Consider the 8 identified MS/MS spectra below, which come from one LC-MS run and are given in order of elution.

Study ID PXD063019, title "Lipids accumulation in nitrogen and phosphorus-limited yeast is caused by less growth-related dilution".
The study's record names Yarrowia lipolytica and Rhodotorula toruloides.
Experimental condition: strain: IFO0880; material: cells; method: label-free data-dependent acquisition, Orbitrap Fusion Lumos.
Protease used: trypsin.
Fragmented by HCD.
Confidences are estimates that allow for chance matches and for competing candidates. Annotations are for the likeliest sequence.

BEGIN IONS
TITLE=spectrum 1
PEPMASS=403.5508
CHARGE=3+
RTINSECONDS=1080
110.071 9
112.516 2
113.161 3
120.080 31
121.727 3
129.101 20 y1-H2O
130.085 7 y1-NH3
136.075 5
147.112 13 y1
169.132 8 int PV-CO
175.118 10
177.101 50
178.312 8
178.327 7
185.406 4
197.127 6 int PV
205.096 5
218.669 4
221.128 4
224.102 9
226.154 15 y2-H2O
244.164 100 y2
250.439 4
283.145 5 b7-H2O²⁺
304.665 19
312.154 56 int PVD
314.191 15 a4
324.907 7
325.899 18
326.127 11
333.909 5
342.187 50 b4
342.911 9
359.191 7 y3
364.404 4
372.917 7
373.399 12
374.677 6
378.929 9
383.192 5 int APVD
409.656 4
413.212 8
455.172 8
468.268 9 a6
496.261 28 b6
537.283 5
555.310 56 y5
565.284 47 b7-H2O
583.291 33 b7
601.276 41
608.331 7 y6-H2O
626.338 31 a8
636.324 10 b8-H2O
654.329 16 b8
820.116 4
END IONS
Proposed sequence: RGGAPGSAPVDPK 0.99
Calculated mass: 1207.6309 Da

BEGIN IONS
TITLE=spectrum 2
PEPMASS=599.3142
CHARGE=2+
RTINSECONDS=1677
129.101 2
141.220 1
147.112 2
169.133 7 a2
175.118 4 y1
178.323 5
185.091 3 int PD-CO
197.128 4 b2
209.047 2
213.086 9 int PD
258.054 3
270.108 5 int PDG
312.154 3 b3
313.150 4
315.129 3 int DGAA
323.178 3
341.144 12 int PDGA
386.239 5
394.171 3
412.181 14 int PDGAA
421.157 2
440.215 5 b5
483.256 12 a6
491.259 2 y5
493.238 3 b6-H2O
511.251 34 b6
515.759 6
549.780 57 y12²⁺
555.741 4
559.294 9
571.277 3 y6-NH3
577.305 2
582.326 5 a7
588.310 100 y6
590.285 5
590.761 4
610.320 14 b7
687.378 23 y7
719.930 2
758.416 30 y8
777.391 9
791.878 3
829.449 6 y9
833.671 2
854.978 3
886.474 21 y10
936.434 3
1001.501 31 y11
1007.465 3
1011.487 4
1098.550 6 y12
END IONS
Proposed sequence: VPDGAAVPAGTSR 0.99
Calculated mass: 1196.6149 Da

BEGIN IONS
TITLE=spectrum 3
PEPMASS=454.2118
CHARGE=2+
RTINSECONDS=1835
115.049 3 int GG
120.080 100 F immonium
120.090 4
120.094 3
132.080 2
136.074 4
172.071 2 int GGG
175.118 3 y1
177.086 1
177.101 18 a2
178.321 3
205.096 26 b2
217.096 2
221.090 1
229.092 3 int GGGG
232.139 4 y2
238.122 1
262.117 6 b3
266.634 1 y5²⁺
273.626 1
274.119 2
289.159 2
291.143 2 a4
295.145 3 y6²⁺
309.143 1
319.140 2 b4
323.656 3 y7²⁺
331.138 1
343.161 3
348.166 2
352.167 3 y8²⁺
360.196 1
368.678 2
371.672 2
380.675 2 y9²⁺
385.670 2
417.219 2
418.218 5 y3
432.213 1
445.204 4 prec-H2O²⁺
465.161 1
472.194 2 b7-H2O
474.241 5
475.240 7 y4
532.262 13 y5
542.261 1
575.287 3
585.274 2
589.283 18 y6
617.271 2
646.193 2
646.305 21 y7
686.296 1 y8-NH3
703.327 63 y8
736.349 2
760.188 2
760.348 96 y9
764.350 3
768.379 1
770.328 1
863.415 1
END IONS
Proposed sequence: FGGGGGGWGR 0.99
Calculated mass: 906.4096 Da

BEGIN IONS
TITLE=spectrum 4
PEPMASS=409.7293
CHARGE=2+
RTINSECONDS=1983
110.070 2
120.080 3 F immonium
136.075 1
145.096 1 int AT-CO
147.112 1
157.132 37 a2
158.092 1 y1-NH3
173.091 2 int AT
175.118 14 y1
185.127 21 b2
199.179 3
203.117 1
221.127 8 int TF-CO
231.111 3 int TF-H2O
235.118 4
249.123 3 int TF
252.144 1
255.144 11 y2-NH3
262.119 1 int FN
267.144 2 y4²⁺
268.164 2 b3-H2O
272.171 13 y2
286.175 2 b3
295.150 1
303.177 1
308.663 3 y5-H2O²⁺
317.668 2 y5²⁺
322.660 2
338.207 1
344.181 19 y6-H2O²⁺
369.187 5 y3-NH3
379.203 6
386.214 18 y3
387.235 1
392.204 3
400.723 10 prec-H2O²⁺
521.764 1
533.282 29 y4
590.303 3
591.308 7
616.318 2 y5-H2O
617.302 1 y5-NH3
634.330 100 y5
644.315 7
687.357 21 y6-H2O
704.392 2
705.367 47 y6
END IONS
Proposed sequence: LATFNPR 0.99
Calculated mass: 817.4446 Da

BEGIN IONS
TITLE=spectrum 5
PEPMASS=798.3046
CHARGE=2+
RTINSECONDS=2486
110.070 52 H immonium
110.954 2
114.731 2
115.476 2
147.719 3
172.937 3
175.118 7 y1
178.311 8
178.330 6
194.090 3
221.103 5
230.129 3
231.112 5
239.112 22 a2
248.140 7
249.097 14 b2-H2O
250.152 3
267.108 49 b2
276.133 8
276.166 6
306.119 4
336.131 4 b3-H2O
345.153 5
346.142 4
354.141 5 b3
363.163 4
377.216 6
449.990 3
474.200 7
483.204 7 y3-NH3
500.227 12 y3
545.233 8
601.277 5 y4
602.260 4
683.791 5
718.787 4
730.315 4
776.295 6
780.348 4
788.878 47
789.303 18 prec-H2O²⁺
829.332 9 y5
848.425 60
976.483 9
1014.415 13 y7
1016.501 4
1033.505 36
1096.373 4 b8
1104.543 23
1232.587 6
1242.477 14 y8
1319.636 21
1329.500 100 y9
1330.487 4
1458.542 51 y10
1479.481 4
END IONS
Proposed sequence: HESC(nem)GQC(nem)TPC(nem)R 0.99
Calculated mass: 1594.5963 Da

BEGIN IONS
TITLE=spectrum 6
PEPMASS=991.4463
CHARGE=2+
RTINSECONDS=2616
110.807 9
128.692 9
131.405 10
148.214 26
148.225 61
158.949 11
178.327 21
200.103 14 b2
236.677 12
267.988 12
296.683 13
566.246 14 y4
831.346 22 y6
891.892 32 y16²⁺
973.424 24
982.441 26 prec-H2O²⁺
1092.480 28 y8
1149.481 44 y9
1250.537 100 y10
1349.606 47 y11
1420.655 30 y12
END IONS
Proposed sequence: AQSSSTAVTGNFHQMMER 0.90
Calculated mass: 1980.8782 Da

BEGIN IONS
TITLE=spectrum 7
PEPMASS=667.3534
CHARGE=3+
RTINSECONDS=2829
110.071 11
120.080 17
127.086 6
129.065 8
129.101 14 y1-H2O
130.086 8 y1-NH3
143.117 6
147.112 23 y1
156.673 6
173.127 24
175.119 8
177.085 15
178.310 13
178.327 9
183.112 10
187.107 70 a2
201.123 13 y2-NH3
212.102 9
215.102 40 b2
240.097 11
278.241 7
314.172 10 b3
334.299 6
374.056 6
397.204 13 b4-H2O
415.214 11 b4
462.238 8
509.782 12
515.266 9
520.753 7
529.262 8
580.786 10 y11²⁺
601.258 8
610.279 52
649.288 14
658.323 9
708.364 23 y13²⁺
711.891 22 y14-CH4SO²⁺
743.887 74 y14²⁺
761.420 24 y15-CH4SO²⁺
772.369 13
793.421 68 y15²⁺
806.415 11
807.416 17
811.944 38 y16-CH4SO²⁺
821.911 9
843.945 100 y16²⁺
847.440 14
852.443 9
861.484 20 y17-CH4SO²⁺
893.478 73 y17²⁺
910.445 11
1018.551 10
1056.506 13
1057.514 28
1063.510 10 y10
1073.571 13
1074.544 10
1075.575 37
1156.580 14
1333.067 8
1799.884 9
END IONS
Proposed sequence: DVVTVAVRPGTPDTVM(ox)QAK 0.90
Calculated mass: 1999.0408 Da

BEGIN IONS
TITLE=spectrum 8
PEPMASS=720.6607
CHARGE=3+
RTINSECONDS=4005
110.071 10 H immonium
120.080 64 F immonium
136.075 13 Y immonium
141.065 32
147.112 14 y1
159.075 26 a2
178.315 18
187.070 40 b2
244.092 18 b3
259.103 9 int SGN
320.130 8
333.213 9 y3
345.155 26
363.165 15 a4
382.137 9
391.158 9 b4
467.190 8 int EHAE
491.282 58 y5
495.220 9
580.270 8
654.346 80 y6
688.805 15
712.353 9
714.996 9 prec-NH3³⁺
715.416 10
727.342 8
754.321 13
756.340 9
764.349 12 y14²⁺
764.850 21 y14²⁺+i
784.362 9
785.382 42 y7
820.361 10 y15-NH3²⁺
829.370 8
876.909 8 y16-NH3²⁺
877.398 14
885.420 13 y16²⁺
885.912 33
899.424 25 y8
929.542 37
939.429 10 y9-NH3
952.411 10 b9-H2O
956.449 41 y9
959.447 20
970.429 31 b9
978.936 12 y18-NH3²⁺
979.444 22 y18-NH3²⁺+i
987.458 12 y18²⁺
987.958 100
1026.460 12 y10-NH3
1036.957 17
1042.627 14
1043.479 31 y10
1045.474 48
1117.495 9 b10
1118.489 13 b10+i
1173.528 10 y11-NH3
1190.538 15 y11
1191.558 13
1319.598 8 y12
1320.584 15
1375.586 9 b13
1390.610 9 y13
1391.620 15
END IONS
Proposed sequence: ADGFIEHAEFSGNMYGTSVK 0.99
Calculated mass: 2158.9630 Da